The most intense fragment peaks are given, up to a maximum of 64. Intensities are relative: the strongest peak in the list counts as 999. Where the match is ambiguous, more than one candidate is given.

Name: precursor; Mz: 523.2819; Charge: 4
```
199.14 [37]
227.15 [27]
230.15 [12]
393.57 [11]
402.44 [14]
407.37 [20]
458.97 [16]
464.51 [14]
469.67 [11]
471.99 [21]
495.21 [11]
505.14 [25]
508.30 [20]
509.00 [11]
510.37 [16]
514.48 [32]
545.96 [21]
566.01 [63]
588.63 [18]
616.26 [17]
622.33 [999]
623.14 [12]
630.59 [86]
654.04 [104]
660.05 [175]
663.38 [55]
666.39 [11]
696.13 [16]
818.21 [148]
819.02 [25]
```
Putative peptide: LLTKPFMEDVIHGVFSTR
Probability correct: 99%
Chemical formula: C96H152N24O26S
Mass error: -2.2 ppm
Explained intensity: 81%
Backbone bonds with an ion: 6 of 17
Identified fragments: 508.30: y9^2, 566.01: y10^2 +D, 630.59: y11^2 +E, 818.21: y14^2 +PFM, 622.33: y16^3 +TK, 660.05: y17^3 +L, 227.15: b2 +LL, 199.14: a2, 654.04: y17-H2O^3 or y17-NH3^3

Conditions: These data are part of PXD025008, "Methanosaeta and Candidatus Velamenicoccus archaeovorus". The proteins underwent trypsin digestion. Fragmentation was carried out by CID, with LTQ Orbitrap Velos as the instrument. The fragment scans are low resolution (about ±0.5 m/z).